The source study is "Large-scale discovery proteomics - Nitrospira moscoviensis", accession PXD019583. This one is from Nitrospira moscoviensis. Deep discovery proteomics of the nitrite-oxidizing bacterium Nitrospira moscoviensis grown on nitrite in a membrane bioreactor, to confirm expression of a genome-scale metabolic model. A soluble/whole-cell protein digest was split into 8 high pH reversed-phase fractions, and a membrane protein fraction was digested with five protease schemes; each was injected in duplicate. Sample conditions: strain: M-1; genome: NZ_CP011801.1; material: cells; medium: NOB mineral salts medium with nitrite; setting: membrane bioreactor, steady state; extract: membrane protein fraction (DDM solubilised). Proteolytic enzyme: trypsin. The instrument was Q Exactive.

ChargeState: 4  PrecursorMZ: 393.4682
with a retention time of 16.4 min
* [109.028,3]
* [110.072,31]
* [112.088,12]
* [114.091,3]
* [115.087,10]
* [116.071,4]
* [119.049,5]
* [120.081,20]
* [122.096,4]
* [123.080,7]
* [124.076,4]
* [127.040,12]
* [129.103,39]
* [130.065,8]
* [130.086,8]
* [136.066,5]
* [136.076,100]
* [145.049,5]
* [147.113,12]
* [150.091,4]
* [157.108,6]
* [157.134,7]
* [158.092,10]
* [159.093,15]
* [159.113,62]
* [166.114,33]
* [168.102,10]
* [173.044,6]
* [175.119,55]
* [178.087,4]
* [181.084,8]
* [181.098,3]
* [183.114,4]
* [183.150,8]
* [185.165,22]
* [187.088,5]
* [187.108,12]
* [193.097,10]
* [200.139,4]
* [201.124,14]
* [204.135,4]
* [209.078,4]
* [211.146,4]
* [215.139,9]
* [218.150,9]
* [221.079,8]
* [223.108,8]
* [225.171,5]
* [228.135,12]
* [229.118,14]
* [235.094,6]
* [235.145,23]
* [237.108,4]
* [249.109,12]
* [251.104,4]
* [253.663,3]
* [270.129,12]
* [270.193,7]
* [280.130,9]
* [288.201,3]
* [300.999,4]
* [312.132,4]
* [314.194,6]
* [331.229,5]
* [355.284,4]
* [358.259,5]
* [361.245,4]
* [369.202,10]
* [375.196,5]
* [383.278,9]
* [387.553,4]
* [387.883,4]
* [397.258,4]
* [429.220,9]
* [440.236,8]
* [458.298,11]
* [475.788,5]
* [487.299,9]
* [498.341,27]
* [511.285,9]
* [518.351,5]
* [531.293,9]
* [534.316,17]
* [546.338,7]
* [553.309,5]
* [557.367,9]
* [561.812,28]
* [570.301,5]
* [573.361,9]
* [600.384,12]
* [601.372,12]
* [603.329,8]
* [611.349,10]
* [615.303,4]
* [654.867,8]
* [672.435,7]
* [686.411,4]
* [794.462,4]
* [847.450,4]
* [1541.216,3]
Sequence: VYSVGDRIQIAGHR, confident, 99%
Modifications: none | Formula: C68H111N23O20 | Calculated mass: 1569.8376 Da | Precursor error: +3.9 ppm | From protein: Mechanosensitive ion channel family protein (NITMOv2_4803, A0A0K2GJQ5) | Neutral mass: 1569.844 Da | Residues whose order the peaks leave open: V1-Y2, G5-D6, I8-I10, G12-H13
Fragment matches: 110.072: imm H, 112.088: imm R-NH3, 136.076: imm Y, 157.108: y1-H2O, 158.092: y1-NH3, 175.119: y1, 235.145: a2, 369.202: y3, 440.236: y4, 475.788: y8^2, 561.812: y10^2, 611.349: y11^2, 654.867: y12^2, 794.462: y7